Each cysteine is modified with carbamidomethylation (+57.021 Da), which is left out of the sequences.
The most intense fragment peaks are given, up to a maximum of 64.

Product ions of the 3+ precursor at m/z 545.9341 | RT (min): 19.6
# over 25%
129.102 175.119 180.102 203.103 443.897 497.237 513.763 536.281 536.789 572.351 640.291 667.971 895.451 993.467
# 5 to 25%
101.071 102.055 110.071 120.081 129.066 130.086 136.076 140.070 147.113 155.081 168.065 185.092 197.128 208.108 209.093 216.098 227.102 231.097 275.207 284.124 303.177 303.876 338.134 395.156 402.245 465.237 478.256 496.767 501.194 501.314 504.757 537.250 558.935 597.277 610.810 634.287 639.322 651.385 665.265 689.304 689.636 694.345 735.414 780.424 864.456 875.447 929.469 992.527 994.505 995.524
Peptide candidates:
1) TEQGPQ(+0.98)VDETQFKK | fairly confident, 95%
Monoisotopic mass: 1634.7788 Da | Mass error: +1.0 ppm | Bond coverage: 8 of 13 | Organism: Homo sapiens | Neutral mass: 1634.780 Da | Residues whose order the peaks leave open: T1-E2, P5-V7, T10-F12
Fragment annotation: 101.071 -> immonium Q; 102.055 -> immonium E; 120.081 -> immonium F; 129.102 -> y1-H2O; 130.086 -> y1-NH3; 147.113 -> y1; 203.103 -> a2; 231.097 -> b2; 275.207 -> y2; 610.810 -> y10^2+; 639.322 -> y11^2+; 651.385 -> y5; 694.345 -> y12-H2O^2+; 780.424 -> y6; 895.451 -> y7

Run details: Sample organism: Homo sapiens. Experimental condition: material: right atrium biopsy; clinical group: mitral valve regurgitation; fraction: 7. Enzymatic digestion was performed using trypsin. Fragmentation by HCD; spectra measured on Q Exactive.